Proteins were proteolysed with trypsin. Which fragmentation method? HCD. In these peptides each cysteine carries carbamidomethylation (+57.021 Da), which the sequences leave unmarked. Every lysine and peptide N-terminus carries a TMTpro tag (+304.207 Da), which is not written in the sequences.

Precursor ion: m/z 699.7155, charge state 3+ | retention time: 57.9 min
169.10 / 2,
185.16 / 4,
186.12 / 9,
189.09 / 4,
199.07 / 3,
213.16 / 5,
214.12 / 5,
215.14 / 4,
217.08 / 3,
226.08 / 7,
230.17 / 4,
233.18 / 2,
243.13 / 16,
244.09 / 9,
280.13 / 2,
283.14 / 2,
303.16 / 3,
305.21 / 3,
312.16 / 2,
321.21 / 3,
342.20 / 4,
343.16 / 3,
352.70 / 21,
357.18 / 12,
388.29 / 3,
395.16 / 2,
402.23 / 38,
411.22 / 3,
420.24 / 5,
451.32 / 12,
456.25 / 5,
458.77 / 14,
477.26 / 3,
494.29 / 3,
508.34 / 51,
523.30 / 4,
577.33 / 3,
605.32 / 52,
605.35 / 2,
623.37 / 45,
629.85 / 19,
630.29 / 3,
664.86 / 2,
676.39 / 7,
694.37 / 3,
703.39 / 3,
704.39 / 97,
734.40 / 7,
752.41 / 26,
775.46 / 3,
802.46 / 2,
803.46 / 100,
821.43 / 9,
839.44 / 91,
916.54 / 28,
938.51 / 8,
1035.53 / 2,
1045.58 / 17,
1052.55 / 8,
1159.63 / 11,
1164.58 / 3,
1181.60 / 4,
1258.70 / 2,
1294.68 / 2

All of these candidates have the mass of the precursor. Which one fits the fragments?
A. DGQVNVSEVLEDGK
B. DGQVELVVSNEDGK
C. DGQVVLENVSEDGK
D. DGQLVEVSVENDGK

Candidate C. Matches (b and y ions) = 9 for A, 11 for B, 18 for C and 9 for D.

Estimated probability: 99%
Fragment annotation: internal VL-CO 185.16; internal NV-CO 186.12; internal SE-CO 189.09; internal SE-H2O 199.07; internal VL 213.16; internal NV 214.12; internal LE-CO 215.14; internal SE 217.08; internal EN-H2O 226.08; internal LE 243.13; internal EN 244.09; intact tag 305.21; internal VLE 342.20; internal ENV 343.16; internal LEN 357.18; y5-H2O++ 411.22; b1 420.24; y1 451.32; internal VLEN 456.25; b2 477.26; y2 508.34; a3 577.33; b3 605.32; y3-H2O 605.35; y3 623.37; a4 676.39; b4 704.39; y4-H2O 734.40; y4 752.41; a5 775.46; b5 803.46; y5-H2O 821.43; y5 839.44; b6 916.54; y6 938.51; y7-NH3 1035.53; b7 1045.58; y7 1052.55; b8 1159.63; y8-NH3 1164.58; y8 1181.60; b9 1258.70; y9 1294.68